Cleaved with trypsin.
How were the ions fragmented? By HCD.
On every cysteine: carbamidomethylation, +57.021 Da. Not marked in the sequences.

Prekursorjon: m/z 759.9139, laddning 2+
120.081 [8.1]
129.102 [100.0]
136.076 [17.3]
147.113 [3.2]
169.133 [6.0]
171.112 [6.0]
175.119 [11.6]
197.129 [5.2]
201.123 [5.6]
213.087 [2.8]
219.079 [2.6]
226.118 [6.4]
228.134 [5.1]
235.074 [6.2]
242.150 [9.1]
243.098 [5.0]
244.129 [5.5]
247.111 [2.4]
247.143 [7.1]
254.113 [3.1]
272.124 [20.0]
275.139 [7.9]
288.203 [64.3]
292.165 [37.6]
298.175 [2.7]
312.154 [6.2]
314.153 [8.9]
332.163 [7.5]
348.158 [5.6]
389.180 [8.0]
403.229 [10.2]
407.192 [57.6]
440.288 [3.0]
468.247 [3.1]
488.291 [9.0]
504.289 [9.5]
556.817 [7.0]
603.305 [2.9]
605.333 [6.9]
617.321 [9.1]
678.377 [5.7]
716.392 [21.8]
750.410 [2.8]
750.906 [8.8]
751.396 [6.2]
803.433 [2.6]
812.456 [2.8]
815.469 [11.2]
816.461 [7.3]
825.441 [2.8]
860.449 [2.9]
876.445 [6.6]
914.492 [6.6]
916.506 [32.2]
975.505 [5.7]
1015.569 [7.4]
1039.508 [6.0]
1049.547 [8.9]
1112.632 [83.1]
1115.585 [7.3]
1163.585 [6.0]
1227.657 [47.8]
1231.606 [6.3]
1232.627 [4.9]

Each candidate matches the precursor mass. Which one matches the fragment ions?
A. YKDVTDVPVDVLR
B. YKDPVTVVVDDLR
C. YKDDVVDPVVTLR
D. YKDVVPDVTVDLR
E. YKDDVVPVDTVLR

The peptide is YKDPVTVVVDDLR (B). Counting the matched b and y ions gives 9 for A, 17 for B, 9 for C, 12 for D and 9 for E.

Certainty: 99%
Assignments: 175.119 y1, 288.203 y2, 403.229 y3, 617.321 y5, 716.392 y6, 815.469 y7, 916.506 y8, 1015.569 y9, 1112.632 y10, 556.817 y10 2+, 1227.657 y11, 678.377 y12 2+, 292.165 b2, 407.192 b3, 603.305 b5, 803.433 b7, 1231.606 b11, 605.333 y11-H2O 2+, 275.139 b2-NH3, 389.180 b3-H2O, 750.906 prec-H2O 2+, 751.396 prec-NH3 2+, 169.133 internal PV-CO, 197.129 internal PV, 201.123 internal VT, 213.087 internal DP, 244.129 internal KD, 298.175 internal PVT, 312.154 internal DPV, 136.076 Y immonium